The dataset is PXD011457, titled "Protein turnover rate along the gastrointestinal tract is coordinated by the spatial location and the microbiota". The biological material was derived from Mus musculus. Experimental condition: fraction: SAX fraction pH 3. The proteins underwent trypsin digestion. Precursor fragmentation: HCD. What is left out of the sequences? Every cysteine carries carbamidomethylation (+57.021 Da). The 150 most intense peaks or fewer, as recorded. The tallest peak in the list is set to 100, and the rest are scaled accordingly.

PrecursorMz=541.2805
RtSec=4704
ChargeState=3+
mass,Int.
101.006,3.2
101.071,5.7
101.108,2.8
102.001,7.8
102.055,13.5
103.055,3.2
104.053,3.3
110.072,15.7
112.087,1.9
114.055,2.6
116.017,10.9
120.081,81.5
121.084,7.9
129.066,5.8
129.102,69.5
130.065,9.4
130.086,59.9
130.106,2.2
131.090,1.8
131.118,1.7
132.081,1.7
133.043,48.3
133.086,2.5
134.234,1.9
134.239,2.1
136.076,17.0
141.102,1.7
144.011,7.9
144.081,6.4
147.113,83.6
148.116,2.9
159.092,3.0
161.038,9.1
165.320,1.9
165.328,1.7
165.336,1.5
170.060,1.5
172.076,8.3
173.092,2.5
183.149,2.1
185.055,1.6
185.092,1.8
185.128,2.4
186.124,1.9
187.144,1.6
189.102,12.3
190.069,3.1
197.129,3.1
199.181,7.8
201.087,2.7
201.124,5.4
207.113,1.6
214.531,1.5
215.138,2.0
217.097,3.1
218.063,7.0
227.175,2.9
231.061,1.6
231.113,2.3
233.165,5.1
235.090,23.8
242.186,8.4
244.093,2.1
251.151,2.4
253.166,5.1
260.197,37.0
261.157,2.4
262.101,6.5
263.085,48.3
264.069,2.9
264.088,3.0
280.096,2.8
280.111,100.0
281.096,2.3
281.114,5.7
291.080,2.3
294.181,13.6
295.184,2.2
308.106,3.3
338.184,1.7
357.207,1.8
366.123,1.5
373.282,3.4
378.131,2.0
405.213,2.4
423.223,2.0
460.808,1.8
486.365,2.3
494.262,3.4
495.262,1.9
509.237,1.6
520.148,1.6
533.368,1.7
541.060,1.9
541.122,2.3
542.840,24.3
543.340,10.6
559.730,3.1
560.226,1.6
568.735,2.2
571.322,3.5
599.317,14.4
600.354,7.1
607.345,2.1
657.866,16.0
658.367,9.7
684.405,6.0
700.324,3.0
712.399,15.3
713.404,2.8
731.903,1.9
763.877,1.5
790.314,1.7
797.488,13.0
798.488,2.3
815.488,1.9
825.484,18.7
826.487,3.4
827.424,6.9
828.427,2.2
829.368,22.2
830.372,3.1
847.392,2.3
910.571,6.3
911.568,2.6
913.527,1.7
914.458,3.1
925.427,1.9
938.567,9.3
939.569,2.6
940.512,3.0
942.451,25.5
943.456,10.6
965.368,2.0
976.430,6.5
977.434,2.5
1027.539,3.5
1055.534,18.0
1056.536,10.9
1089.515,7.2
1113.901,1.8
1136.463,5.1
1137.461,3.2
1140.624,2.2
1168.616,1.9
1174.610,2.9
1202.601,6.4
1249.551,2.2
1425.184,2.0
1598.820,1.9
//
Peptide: CFN[Deamidated]DLRAEELLLK
Probability correct: 99%
Bonds covered: 7 of 12; Precursor neutral mass: 1620.820 Da; Order taken from the database: C1-F2, D4-R6, A7-E9
Assignments: 147.113 [y1], 260.197 [y2], 373.282 [y3], 187.144 [y3^2], 486.365 [y4], 815.488 [y7], 600.354 [y10^2], 657.866 [y11^2], 308.106 [b2], 1136.463 [b9], 568.735 [b9^2], 1249.551 [b10], 129.102 [y1-H2O], 130.086 [y1-NH3], 242.186 [y2-H2O], 520.148 [b4-H2O], 790.314 [b6-NH3], 559.730 [b9-H2O^2], 133.043 [a1], 280.111 [a2], 173.092 [internal-AE-CO], 199.181 [internal-LL-CO], 201.087 [internal-AE], 227.175 [internal-LL], 231.061 [internal-N[Deamidated]D], 378.131 [internal-FN[Deamidated]D], 101.108 [immonium K], 102.055 [immonium E], 112.087 [immonium R-NH3], 120.081 [immonium F], 121.084 [immonium F M+1], 130.106 [y1-H2O M+1], 131.090 [y1-NH3 M+1], 148.116 [y1 M+1], 281.114 [a2 M+1], 658.367 [y11^2 M+1], 1137.461 [b9 M+1]